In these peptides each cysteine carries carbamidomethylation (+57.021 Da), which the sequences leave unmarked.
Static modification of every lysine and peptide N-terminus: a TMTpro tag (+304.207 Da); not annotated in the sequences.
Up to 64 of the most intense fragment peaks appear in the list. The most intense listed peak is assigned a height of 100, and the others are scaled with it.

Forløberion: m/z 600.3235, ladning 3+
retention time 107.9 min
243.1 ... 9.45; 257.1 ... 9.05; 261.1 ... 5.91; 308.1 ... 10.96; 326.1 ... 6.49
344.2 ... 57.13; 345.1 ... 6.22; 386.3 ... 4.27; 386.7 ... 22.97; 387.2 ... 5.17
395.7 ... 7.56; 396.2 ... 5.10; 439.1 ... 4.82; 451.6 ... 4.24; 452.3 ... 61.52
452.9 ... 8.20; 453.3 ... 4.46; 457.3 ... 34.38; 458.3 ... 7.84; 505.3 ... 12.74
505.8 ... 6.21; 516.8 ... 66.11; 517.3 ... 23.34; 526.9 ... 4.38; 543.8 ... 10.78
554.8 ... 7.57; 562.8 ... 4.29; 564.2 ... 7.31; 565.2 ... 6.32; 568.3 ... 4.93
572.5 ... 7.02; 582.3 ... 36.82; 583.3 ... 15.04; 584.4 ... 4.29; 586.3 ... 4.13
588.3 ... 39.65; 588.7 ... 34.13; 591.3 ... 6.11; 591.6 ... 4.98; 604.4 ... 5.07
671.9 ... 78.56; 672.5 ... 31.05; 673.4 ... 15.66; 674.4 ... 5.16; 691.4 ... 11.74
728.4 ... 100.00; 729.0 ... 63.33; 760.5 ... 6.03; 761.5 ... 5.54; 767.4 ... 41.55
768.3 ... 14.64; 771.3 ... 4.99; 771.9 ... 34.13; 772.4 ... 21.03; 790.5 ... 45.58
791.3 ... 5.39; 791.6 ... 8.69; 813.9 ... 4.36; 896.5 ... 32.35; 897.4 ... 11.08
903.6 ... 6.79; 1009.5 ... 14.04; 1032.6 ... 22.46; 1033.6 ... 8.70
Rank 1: EGLSVLEYFISTH
How sure: very high
Could also be: none in contention
PTMs: only the fixed ones
Molecular formula: C77[13C]7H128N16[15N]2O25
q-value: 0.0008
Observed mass: 1797.949 Da
Peptide ends: one end was not made by the enzyme
Order taken from the database: E1-S4, Y8-F9, T12-H13
Fragment annotation:
m/z 728.4: b10(2+)
m/z 671.9: b9(2+)
m/z 516.8: b7(2+)
m/z 452.3: b6(2+)
m/z 344.2: y3
m/z 790.5: b5
m/z 767.4: y6
m/z 457.3: y4
m/z 771.9: b11(2+)
m/z 896.5: y7
m/z 1032.6: b7
m/z 768.3: y6+i
m/z 1009.5: y8
m/z 505.3: y8(2+)
m/z 691.4: b4
m/z 897.4: y7+i
m/z 257.1: y2
m/z 1033.6: b7+i
m/z 458.3: y4+i
m/z 554.8: y9(2+)
m/z 903.6: b6
m/z 326.1: y3-18
m/z 791.3: b5+i

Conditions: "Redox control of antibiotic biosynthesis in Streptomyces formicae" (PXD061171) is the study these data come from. Sample species: Streptomyces formicae. Conditions of this sample: material: whole-cell biomass; medium: SFM agar; time: 5 days growth. Protease used: trypsin. Instrument and fragmentation method: Orbitrap Eclipse, CID. Fragment m/z values are accurate only to about 0.5.